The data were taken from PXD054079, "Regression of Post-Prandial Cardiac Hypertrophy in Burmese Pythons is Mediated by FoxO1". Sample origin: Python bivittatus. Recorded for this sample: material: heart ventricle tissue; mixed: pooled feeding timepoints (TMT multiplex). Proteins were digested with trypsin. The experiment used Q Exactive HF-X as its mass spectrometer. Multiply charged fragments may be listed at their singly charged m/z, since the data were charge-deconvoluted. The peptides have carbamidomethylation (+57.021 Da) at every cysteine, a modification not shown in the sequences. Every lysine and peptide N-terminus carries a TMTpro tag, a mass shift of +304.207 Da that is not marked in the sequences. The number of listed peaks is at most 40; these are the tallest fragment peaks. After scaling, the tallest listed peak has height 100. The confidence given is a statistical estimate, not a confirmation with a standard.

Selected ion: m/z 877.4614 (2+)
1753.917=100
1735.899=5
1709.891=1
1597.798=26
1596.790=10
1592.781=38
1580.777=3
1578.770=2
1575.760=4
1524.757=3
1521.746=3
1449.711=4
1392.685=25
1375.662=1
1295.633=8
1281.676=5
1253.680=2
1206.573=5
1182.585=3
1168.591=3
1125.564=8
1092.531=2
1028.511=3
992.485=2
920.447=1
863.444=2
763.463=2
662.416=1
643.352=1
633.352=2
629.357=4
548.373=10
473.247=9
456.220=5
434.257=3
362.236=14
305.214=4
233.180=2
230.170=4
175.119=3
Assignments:
- precursor, 1753.917
- y14, 1392.685
- b1, 362.236
- y4, 473.247
- y13, 1295.633
- y11, 1125.564
- b11, 1281.676
- y4-NH3, 456.220
- b4, 629.357
- whole tag, 305.214
- y1, 175.119
- y10, 1028.511
- y12, 1182.585
- b10, 1168.591
- a11, 1253.680
- y6, 643.352
- y14-NH3, 1375.662
Top hit: GPP[+15.9949]GPP[+15.9949]GTNGIP[+15.9949]GQR - 0.75 / something else - 0.25
Precursor neutral mass: 1752.908 Da